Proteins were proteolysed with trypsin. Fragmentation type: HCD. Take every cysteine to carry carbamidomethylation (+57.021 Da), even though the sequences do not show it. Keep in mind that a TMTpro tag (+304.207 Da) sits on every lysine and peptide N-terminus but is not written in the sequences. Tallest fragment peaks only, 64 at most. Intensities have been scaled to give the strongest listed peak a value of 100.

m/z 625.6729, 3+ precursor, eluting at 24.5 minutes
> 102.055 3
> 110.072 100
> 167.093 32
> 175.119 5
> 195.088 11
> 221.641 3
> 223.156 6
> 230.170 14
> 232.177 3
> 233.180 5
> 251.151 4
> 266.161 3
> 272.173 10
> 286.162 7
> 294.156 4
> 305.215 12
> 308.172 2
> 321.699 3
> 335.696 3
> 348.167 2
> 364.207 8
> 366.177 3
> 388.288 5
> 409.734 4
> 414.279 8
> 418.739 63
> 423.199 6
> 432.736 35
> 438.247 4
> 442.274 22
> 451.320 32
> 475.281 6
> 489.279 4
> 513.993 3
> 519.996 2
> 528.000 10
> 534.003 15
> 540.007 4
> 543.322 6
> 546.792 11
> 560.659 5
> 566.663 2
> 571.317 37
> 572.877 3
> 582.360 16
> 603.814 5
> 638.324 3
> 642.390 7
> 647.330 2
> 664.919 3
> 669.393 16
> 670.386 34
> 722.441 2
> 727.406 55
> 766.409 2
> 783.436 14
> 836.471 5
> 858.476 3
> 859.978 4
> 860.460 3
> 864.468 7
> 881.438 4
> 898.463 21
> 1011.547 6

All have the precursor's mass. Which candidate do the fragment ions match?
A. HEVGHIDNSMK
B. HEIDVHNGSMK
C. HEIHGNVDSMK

A
Matched b and y ions by option: 20 for A, 9 for B and 9 for C.

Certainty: high, 99%
Fragment matches: y1 +K (451.320) | y2 +M (582.360) | y3 +S (669.393) | y4 +N (783.436) | y5 +D (898.463) | y6 +I (1011.547) | b1 +H (442.274) | b1^2 (221.641) | b2 +E (571.317) | b2^2 (286.162) | b3 +V (670.386) | b3^2 (335.696) | b4 +G (727.406) | b4^2 (364.207) | b5 +H (864.468) | b5^2 (432.736) | b6^2 +I (489.279) | b7^2 +D (546.792) | b8^2 +N (603.814) | b9^2 +S (647.330) | y4-NH3 (766.409) | y5-NH3 (881.438) | b9-H2O^2 (638.324) | a1 (414.279) | a2 (543.322) | a3 (642.390) | a5 (836.471) | internal GH-CO (167.093) | internal GH (195.088) | internal HI-CO (223.156) | internal HI (251.151) | internal VGH (294.156) | internal GHI (308.172) | internal HID (366.177) | internal EVGH (423.199) | imm(E) (102.055) | imm(H) (110.072) | intact tag (305.215)